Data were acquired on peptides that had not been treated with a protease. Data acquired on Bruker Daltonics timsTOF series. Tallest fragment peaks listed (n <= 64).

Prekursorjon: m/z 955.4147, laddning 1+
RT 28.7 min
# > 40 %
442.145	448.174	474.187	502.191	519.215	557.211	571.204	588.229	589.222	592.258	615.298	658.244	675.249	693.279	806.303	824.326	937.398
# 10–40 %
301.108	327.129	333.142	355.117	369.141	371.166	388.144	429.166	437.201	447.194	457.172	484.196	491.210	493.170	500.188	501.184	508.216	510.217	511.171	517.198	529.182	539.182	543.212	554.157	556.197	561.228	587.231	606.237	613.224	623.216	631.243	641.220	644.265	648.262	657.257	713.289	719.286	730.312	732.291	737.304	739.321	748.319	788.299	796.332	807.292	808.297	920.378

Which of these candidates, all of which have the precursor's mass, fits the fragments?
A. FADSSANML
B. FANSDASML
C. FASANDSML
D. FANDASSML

Candidate D: FANDASSML. b and y ions matched: 4 for A, 4 for B, 5 for C and 7 for D.

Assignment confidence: 0.99
Annotated peaks: 437.201: y4 | 737.304: y7 | 333.142: b3 | 448.174: b4 | 519.215: b5 | 606.237: b6 | 693.279: b7 | 824.326: b8 | 719.286: y7-H2O | 502.191: b5-NH3 | 588.229: b6-H2O | 589.222: b6-NH3 | 675.249: b7-H2O | 806.303: b8-H2O | 807.292: b8-NH3 | 937.398: precursor-H2O | 301.108: int(AND) | 388.144: int(NDAS)